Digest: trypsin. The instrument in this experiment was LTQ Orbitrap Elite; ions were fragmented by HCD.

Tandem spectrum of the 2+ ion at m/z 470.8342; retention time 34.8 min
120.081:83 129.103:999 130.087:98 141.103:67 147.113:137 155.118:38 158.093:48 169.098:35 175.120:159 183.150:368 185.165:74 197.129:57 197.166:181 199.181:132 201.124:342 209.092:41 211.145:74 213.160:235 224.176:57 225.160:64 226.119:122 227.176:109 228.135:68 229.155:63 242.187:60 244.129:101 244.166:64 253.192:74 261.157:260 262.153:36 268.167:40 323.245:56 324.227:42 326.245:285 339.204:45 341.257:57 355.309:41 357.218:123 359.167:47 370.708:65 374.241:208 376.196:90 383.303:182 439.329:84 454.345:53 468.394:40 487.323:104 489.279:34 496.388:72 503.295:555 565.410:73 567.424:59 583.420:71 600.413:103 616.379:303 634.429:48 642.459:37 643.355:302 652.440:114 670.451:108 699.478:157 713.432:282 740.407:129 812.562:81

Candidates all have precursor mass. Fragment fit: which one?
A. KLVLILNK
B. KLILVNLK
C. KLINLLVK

Answer: A
In terms of matched b and y ions, the counts are 12 for A, 6 for B and 4 for C.

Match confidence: almost certain
Assigned peaks: y1-H2O 129.103, y1-NH3 130.087, y1 147.113, b2-H2O 224.176, b2-NH3 225.160, b2 242.187, y2-NH3 244.129, y4 2+ 244.166, y2 261.157, b3-H2O 323.245, b3-NH3 324.227, int(LVL) 326.245, b3 341.257, y3-NH3 357.218, y3 374.241, int(LVLI) 439.329, b4 454.345, y4 487.323, b5 567.424, y5 600.413, y6 699.478, y7 812.562